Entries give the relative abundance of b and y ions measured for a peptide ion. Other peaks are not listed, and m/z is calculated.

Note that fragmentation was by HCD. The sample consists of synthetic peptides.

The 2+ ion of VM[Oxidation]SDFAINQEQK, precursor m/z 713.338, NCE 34
147.113 (28.1)(y1)  247.111 (46.2)(b2)  275.171 (29.2)(y2)
334.143 (13.3)(b3)  404.214 (15.6)(y3)  449.170 (19.7)(b4)
532.273 (23.9)(y4)  646.315 (83.1)(y5)  667.276 (8.5)(b6)
759.400 (54.7)(y6)  830.437 (51.9)(y7)  977.505 (45.5)(y8)
1022.461 (31.2)(b9)  1092.532 (25.7)(y9)  1179.564 (100.0)(y10)
1326.599 (5.4)(y11)

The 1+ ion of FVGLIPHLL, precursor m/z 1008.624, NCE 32
245.186 (1.0)(y2)  247.144 (7.0)(b2)  304.166 (24.0)(b3)
382.245 (20.0)(y3)  417.250 (17.0)(b4)  479.298 (100.0)(y4)
530.334 (4.0)(b5)  592.382 (6.0)(y5)  762.487 (2.0)(y7)
764.445 (12.0)(b7)  877.529 (8.0)(b8)

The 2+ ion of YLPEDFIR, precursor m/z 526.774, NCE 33
175.119 (6.0)(y1)  277.155 (6.0)(b2)  388.701 (53.0)(y6++)
435.271 (13.0)(y3)  445.243 (1.0)(y7++)  550.298 (27.0)(y4)
679.341 (32.0)(y5)  776.394 (100.0)(y6)  889.478 (1.0)(y7)

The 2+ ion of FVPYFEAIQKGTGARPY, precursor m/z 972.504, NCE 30
247.144 (4.0)(b2)  279.134 (2.0)(y2)  435.235 (1.0)(y3)
563.294 (2.0)(y5)  581.322 (1.0)(y11++)  645.844 (1.0)(y12++)
664.341 (2.0)(y6)  719.378 (6.0)(y13++)  719.872 (2.0)(b13++)
721.363 (14.0)(y7)  800.910 (2.0)(y14++)  849.436 (100.0)(y15++)
898.970 (3.0)(y16++)  977.516 (10.0)(y9)  1090.600 (5.0)(y10)
1161.637 (6.0)(y11)  1290.680 (5.0)(y12)  1437.749 (4.0)(y13)
1438.737 (1.0)(b13)  1600.812 (2.0)(y14)  1697.865 (6.0)(y15)

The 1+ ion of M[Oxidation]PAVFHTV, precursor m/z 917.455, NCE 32
245.095 (70.0)(b2)  316.133 (69.0)(b3)  356.193 (100.0)(y3)
415.201 (54.0)(b4)  503.261 (50.0)(y4)  562.269 (44.0)(b5)
602.330 (30.0)(y5)  699.328 (26.0)(b6)  770.420 (20.0)(y7)
800.376 (16.0)(b7)

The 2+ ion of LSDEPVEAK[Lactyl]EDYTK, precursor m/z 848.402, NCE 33
147.113 (13.3)(y1)  201.123 (13.7)(b2)  248.160 (8.4)(y2)
316.150 (28.3)(b3)  411.224 (10.1)(y3)  445.193 (13.8)(b4)
526.251 (13.7)(y4)  626.309 (25.9)(y10++)  655.293 (19.9)(y5)
841.394 (14.1)(b8)  855.409 (22.5)(y6)  926.447 (39.7)(y7)
1055.489 (48.8)(y8)  1154.558 (18.6)(y9)  1251.610 (100.0)(y10)
1380.653 (4.1)(y11)  1495.680 (9.7)(y12)  1582.712 (7.4)(y13)